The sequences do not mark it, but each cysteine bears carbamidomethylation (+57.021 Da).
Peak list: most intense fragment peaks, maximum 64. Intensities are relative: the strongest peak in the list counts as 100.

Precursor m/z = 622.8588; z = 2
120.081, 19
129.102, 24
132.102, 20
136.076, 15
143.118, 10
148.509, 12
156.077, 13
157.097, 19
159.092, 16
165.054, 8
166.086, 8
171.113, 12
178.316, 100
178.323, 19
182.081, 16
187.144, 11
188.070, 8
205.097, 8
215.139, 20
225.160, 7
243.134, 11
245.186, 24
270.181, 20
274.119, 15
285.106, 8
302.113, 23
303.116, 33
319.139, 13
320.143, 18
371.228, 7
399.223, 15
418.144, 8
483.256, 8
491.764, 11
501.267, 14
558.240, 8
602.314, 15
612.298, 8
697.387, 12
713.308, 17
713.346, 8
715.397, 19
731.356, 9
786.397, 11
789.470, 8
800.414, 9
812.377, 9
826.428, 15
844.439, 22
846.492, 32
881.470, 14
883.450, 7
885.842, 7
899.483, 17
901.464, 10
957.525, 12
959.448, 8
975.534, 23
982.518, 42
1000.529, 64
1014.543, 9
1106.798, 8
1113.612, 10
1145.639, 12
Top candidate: VGLEGSDKLTIL (0.99)
Formula: C55H97N13O19
Calculated monoisotopic mass: 1243.7024 Da
Precursor error: +0.5 ppm
Share of listed intensity explained: 37%
Cleavages seen: 9 of 11
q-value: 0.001
Measured neutral mass: 1243.703 Da
Order not shown by the fragments: S6-K8
Fragment assignments:
132.10 → y1
245.19 → y2
789.47 → y7
846.49 → y8
975.53 → y9
1145.64 → y11
157.10 → b2
270.18 → b3
399.22 → b4
786.40 → b8
899.48 → b9
1000.53 → b10
1113.61 → b11
957.53 → y9-H2O
881.47 → b9-H2O
982.52 → b10-H2O
491.76 → b10-H2O 2+
129.10 → a2
371.23 → a4

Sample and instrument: Organism of origin: Homo sapiens. Experimental condition: method: Orbitrap Fusion Lumos, chymotrypsin digest, EThcD. Digestion protease: chymotrypsin. The technique used to fragment the peptides was HCD.